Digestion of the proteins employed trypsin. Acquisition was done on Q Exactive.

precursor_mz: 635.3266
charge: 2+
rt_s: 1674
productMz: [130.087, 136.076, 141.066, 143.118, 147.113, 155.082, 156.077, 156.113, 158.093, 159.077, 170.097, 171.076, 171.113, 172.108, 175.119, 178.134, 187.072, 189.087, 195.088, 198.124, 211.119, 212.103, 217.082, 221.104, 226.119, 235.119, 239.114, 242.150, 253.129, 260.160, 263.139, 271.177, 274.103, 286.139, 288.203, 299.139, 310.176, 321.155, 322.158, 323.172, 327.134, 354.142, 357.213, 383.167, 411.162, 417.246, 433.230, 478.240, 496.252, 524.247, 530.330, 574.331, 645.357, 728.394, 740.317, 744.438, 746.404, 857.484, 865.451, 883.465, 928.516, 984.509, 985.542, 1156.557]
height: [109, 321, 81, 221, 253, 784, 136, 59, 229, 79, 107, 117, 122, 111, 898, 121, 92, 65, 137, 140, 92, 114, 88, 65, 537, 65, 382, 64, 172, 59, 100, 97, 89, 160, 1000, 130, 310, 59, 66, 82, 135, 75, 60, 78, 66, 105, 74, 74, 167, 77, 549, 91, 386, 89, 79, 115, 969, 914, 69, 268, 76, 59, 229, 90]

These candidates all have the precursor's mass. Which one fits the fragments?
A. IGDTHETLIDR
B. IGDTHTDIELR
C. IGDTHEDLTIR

Result: B, IGDTHTDIELR.

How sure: 99%
Labelled peaks: y(2) (288.203), y(6) (746.404), y(1) (175.119), y(4) (530.330), y(5) (645.357), int. TH (239.114), y(7) (883.465), y(1)-NH3 (158.093), a(2) (143.118), a(5) (496.252), b(3) (286.139), b(2) (171.113), y(3) (417.246), y(2)-NH3 (271.177), int. TH-CO (211.119), y(10) (1156.557), int. GDT (274.103), y(6)-H2O (728.394), int. DT (217.082), b(7) (740.317), b(5) (524.247), int. DTH (354.142), y(7)-H2O^2+ (433.230), y(7)-H2O (865.451), int. GDTH (411.162), int. DT-CO (189.087), int. TH-H2O (221.104), y(8) (984.509)